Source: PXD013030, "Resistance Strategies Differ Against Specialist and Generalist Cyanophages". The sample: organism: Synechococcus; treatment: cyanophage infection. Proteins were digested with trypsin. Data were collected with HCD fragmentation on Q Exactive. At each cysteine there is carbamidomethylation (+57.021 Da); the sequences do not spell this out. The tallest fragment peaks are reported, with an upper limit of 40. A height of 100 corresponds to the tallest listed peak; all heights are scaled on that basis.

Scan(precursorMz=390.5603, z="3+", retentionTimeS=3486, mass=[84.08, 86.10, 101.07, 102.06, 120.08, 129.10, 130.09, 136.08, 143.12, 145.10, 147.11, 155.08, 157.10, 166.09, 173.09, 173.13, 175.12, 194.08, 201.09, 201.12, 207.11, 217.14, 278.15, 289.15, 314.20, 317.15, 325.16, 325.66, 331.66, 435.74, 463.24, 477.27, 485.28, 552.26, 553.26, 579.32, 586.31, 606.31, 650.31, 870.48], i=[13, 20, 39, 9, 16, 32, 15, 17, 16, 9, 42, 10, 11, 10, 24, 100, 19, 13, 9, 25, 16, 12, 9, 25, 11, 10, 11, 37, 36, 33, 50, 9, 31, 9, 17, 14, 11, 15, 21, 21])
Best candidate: TVVGAN(+0.98)NRPLK
Estimated confidence: 65%
Alternative assignments: TVVGANN(+0.98)RPLK, 10%
Same sequence; the site is what is uncertain.
Peak annotations for the first candidate: a2 (173.13), y1 (147.11), y8²⁺ (435.74), y1-H2O (129.10), y9²⁺ (485.28), b2 (201.12), y8 (870.48), immonium L/I (86.10), y1-NH3 (130.09), immonium K-NH3 (84.08), y5²⁺ (314.20)